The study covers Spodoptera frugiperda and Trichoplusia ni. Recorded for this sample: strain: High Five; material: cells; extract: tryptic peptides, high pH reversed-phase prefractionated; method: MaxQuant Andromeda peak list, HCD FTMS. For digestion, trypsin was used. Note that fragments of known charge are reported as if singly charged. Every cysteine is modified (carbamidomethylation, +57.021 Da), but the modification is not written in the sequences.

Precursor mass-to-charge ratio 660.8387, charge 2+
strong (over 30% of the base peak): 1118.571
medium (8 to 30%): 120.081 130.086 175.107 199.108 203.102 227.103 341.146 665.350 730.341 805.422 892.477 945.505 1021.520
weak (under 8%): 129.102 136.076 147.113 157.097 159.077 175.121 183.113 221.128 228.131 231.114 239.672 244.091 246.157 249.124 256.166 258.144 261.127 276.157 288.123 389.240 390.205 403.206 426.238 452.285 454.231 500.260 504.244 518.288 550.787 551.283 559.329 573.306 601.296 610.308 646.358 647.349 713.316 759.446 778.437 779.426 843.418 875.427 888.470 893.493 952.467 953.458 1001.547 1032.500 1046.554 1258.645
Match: TTPENIFEIEK
Est. probability: 99%
Could also be: none
Elemental formula: C59H93N13O21
Precursor error: +1.5 ppm
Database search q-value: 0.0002
Observed mass: 1319.663 Da
Peak identities: y_9 1118.571; y_7 892.477; y_8 1021.520; a_2 175.107; y_5 665.350; y_1-NH3 130.086; PEN internal 341.146; PE internal 227.103; TP internal 199.108; b_2 203.102; immonium F 120.081; PENIFE internal 730.341; PENI internal 454.231; y_1 147.113; y_6 778.437; y_3 389.240; y_1-H2O 129.102; y_4 518.288; y_2 276.157; y_2-H2O 258.144; PENIF internal 601.296; ENIF internal 504.244; y_9-H2O²⁺ 550.787; y_10²⁺ 610.308; IFE internal 390.205; EN internal 244.091